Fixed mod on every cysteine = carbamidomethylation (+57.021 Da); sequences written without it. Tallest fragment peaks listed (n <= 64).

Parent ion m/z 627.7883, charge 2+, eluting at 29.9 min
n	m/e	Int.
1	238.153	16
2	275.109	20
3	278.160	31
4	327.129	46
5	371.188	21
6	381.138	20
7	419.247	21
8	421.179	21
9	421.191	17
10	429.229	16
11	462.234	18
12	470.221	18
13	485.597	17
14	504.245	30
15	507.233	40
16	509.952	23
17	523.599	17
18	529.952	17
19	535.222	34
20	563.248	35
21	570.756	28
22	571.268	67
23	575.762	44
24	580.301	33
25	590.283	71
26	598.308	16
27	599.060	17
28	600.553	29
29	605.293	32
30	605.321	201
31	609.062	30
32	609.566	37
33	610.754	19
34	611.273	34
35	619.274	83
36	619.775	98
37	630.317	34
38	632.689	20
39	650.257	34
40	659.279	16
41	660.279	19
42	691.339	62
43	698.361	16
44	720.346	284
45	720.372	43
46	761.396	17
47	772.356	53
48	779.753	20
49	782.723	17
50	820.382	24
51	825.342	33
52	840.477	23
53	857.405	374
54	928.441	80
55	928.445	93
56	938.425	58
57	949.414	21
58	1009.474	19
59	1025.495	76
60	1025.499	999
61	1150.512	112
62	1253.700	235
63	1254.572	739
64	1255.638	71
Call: NDPAHDWIMR
Probability: 99%
Elemental formula: C54H79N17O16S
Precursor mass error: +0.7 ppm
Explained intensity: 64%
Backbone bonds with an ion: 7 of 9
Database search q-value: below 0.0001
Organism: Caulobacter vibrioides
Observed mass: 1253.562 Da
Assignments: 327.129 b3 | 381.138 b4-NH3 | 419.247 y3 | 421.179 int(DPAH) | 504.245 y8-H2O++ | 507.233 a5 | 535.222 b5 | 605.321 y4 | 619.274 parent-NH3++ | 619.775 parent-NH3++ M+1 | 650.257 b6 | 720.346 y5 | 857.405 y6 | 928.445 y7 | 949.414 b8 | 1025.499 y8 | 1254.572 parent

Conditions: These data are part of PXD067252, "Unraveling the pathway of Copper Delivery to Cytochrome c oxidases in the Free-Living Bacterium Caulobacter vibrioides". The sample was obtained from Caulobacter vibrioides NA1000. Conditions of this sample: strain: NA1000; material: whole cells. Cleaved with trypsin. Spectrometer: timsTOF Pro.